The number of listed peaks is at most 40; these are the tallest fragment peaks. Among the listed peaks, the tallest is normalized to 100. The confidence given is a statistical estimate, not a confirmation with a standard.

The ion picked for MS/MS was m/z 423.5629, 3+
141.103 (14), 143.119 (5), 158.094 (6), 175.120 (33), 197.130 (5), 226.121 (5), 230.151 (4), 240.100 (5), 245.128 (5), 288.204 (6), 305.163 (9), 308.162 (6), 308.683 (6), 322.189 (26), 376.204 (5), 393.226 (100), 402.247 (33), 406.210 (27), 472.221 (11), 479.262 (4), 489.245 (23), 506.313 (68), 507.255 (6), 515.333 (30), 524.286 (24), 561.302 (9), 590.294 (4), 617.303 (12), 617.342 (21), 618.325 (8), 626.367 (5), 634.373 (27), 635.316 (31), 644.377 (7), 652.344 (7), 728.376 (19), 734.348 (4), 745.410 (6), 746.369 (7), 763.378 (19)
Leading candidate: [+57.0215]-KGYTQQLAFR
How sure: favoured
Alternative assignments: -
Observed mass: 1267.667 Da
Peak identities:
158.094  y(1)-NH3
175.120  y(1)
226.121  b(2)-NH3
245.128  b(4)-H2O 2+
305.163  y(2)-NH3
322.189  y(2)
376.204  y(3)-NH3
393.226  y(3)
406.210  b(3)
479.262  a(4)
489.245  b(4)-H2O
506.313  y(4)
507.255  b(4)
617.303  b(5)-H2O
617.342  y(5)-NH3
634.373  y(5)
635.316  b(5)
745.410  y(6)-NH3
763.378  b(6)

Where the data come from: The sample was prepared from Homo sapiens. The protein sample was treated with trypsin for digestion.